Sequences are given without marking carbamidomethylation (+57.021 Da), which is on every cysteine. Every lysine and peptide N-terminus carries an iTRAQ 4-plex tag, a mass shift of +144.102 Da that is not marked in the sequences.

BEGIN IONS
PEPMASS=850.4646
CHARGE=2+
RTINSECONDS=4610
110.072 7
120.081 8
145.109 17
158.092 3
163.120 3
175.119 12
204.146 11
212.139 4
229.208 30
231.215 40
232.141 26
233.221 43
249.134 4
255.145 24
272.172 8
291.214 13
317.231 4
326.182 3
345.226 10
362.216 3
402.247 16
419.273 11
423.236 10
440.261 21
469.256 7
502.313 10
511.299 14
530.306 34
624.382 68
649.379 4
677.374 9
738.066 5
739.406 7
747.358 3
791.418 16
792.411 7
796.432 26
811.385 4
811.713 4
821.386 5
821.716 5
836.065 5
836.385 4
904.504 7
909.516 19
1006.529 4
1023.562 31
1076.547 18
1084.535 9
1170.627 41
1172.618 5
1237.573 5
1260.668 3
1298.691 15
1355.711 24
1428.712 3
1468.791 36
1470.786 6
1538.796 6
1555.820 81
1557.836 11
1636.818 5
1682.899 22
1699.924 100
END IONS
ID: SLGQFNLGDIAPAPR 99%
Modified residues: only the fixed ones; Error: -1.7 ppm; Backbone bonds with an ion: 13 of 14; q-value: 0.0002; From protein: Chaperone protein DnaK (dnaK, Q5F6W5); Position in protein: 454-468; Organism: Neisseria gonorrhoeae; Stretches of unproven order: P12-A13
What each peak is: y1 175.119; y2 272.172; y4 440.261; y5 511.299; y6 624.382; y7 739.406; y8 796.432; y9 909.516; y10 1023.562; y11 1170.627; y12 1298.691; y13 1355.711; y14 1468.791; b1 232.141; b2 345.226; b3 402.247; b4 530.306; b5 677.374; b6 791.418; b7 904.504; b9 1076.547; b11 1260.668; y1-NH3 158.092; y2-NH3 255.145; y3-NH3 326.182; y4-NH3 423.236; y10-NH3 1006.529; a1 204.146; a2 317.231; a4 502.313; a5 649.379; parent 1699.924; imm. F 120.081; intact tag 145.109

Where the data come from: Species of origin: Neisseria gonorrhoeae. Sample details: material: cells; medium: GC agar; time: 20 h growth; extract: whole-cell lysate, tryptic peptides; itraq channels: reference strain ATCC 49226 (114) and three cephalosporin-resistant clinical isolates (115, 116, 117). Proteins were proteolysed with trypsin. Instrument of acquisition: Q Exactive.